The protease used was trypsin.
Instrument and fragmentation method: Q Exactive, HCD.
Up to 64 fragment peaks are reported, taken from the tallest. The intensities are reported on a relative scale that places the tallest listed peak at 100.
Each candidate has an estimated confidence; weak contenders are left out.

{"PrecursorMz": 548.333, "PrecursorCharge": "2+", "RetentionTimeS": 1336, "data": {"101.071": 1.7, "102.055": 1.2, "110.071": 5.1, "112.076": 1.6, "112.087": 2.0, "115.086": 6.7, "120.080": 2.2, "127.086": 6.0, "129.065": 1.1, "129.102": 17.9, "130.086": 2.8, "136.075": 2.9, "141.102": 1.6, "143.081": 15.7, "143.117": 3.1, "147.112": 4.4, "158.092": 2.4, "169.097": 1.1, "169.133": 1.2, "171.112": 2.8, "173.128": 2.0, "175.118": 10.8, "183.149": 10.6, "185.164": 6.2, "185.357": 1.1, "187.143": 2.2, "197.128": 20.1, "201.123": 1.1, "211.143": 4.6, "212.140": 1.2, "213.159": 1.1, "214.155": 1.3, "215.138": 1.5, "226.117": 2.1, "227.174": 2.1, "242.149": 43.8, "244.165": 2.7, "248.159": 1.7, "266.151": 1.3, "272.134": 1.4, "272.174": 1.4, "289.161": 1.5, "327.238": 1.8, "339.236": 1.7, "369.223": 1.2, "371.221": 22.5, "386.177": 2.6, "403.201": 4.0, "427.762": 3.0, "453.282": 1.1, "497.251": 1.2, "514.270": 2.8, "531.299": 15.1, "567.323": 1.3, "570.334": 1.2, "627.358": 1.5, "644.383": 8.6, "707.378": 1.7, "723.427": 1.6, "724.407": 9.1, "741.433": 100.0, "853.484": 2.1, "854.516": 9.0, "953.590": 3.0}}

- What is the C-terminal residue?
  It is arginine (R).

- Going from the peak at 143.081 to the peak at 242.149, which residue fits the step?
  The residue matching the gap of 99.068 is valine (V), residue mass 99.068.

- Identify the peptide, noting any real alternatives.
  AAVIPIKNNR - 0.99

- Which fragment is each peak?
  112.09 -> immonium R-17, 115.09 -> a2, 143.08 -> b2, 143.12 -> int. AV-28, 158.09 -> y1-17, 171.11 -> int. AV, 175.12 -> y1, 183.15 -> int. IP-28, 185.16 -> int. VI-28, 211.14 -> int. IP, 213.16 -> int. VI, 214.16 -> a3, 242.15 -> b3, 272.13 -> y2-17, 289.16 -> y2, 339.24 -> int. PIK, 371.22 -> y6^2, 386.18 -> y3-17, 403.20 -> y3, 427.76 -> y7^2, 453.28 -> int. PIKN, 514.27 -> y4-17, 531.30 -> y4, 567.32 -> int. PIKNN, 627.36 -> y5-17, 644.38 -> y5, 724.41 -> y6-17, 741.43 -> y6, 854.52 -> y7, 953.59 -> y8

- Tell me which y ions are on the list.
  y1, y2, y3, y4, y5, y6, y7 and y8.

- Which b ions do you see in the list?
  b2 and b3.

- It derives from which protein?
  Prolactin-inducible protein (PIP, P12273, Homo sapiens), residues 127 to 136.

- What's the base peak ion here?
  For m/z 741.433, the assignment is y6: the last 6 residues (PIKNNR), charge 1+.